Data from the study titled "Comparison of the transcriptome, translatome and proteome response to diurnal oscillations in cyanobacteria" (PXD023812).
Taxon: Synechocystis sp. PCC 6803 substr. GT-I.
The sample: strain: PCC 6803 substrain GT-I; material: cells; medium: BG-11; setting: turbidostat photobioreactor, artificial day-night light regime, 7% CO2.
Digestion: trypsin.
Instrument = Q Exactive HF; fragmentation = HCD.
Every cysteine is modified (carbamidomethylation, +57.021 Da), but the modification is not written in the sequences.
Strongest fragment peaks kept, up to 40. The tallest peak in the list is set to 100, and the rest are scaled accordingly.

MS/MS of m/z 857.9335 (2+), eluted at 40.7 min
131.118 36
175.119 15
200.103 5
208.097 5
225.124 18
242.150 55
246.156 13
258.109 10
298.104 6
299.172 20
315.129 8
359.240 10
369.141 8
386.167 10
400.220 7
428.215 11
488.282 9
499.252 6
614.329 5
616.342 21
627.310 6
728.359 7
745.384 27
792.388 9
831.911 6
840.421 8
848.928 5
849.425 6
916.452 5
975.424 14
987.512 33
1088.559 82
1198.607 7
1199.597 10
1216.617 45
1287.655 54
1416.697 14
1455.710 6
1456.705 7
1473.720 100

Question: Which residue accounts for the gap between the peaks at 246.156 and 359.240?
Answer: The peaks are 113.084 apart, matching leucine or isoleucine (L/I) with residue mass 113.084.

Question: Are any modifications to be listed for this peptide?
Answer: Negative.

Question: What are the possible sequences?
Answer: LQGEAQTELEQELAR
Confidence: very high

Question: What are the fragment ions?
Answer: y1 at 175.119, y2 at 246.156, y3 at 359.240, y4 at 488.282, y5 at 616.342, y6 at 745.384, y8 at 987.512, y9 at 1088.559, y10 at 1216.617, y11 at 1287.655, y12 at 1416.697, y13 at 1473.720, b2 at 242.150, b3 at 299.172, b4 at 428.215, b5 at 499.252, b6 at 627.310, b7 at 728.359, y10-H2O at 1198.607, y10-NH3 at 1199.597, y13-H2O at 1455.710, y13-NH3 at 1456.705, y14-H2O 2+ at 792.388, b2-NH3 at 225.124, a4 at 400.220, precursor-H2O 2+ at 848.928, precursor-NH3 2+ at 849.425, int. AQ at 200.103, int. EQ at 258.109, int. QGE at 315.129, int. QGEA at 386.167

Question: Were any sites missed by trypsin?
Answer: There are none.

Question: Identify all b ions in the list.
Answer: b2, b3, b4, b5, b6 and b7.

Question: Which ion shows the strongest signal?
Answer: The ion y13 gives the peak at m/z 1473.720; it corresponds to the last 13 residues (GEAQTELEQELAR), charge 1+.